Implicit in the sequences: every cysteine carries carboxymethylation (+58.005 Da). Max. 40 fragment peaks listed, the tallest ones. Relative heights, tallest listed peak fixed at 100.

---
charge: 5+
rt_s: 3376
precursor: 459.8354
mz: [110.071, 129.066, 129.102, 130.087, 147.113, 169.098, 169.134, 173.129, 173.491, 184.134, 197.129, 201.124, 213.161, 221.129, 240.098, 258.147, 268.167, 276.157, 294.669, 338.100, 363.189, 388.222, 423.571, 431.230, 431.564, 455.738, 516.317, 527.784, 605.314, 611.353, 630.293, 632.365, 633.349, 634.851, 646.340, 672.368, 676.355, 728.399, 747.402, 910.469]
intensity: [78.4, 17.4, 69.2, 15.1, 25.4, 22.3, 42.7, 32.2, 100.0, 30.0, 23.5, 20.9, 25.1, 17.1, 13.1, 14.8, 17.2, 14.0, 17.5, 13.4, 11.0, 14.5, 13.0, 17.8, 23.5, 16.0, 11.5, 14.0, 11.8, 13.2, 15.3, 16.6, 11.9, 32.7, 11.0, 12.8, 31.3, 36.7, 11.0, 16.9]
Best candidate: EQDQRPLHPVANPHAEIST(fo)K
Assignment confidence: 0.35
Close rivals: none close
Marked peaks: immonium H = 110.071, y1-H2O = 129.102, y6 = 676.355, y1 = 147.113, y12(3+)+i = 431.564, y12(3+) = 431.230, int PVA = 268.167, y8 = 910.469, y8(2+) = 455.738, y1-NH3 = 130.087, y2-H2O = 258.147, y2 = 276.157, b2-H2O = 240.098, y5 = 605.314, y12(2+) = 646.340, y3 = 363.189

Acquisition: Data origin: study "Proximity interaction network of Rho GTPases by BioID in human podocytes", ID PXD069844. This one is from Homo sapiens. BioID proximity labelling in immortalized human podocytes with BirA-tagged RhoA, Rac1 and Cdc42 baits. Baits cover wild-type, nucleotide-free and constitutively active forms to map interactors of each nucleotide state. The sample: material: immortalized podocytes, streptavidin pulldown; treatment: BioID bait Rac1; genotype: wild type. Digestion protease: trypsin. Data acquired on Orbitrap Fusion.